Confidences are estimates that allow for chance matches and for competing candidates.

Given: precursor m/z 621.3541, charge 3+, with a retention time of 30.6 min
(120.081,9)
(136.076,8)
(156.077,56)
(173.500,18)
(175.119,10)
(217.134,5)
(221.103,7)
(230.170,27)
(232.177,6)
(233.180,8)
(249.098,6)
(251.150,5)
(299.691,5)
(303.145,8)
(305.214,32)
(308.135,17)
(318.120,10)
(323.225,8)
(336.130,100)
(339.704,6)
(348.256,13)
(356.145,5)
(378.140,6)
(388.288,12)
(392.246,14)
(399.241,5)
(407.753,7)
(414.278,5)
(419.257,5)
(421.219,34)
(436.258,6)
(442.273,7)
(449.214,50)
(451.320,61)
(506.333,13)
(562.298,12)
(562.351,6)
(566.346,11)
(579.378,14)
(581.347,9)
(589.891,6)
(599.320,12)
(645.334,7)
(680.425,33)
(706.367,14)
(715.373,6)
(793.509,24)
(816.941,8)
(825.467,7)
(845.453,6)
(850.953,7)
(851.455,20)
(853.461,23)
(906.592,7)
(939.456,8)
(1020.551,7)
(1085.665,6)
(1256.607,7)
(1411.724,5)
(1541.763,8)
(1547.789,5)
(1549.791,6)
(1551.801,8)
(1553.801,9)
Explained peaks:
ion	m/z
y1 +K(+304.21)	451.320
y2 +D	566.346
y6	1020.551
b1 +(+304.21)-H	442.273
b2^2 +R	299.691
b7^2	599.320
b9 +VD	1411.724
b9^2	706.367
b2-NH3	581.347
b3-NH3^2	339.704
b4-NH3	825.467
a1	414.278
imm. F	120.081
intact tag	305.214
Possible sequences:
1. (+304.21)-HRPFPEEVDK(+304.21) - 99%
PTMs: a TMTpro tag on the N-terminus and a TMTpro tag on K10
Chemical formula: C72[13C]14H134N18[15N]4O23
Calculated mass: 1861.0343 Da
Mass error: +3.3 ppm
Bond coverage: 6 of 9
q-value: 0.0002
Observed mass: 1861.040 Da
Residues the ladder does not order: P3-F4, P5-E7

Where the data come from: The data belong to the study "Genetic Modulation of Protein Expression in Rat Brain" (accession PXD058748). The sample under study is from Rattus norvegicus. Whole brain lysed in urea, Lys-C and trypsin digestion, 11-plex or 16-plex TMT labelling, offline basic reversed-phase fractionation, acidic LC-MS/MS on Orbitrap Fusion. Sample details: material: whole brain. Cleavage enzyme: trypsin. Spectra were acquired by HCD fragmentation; the instrument was Orbitrap Fusion.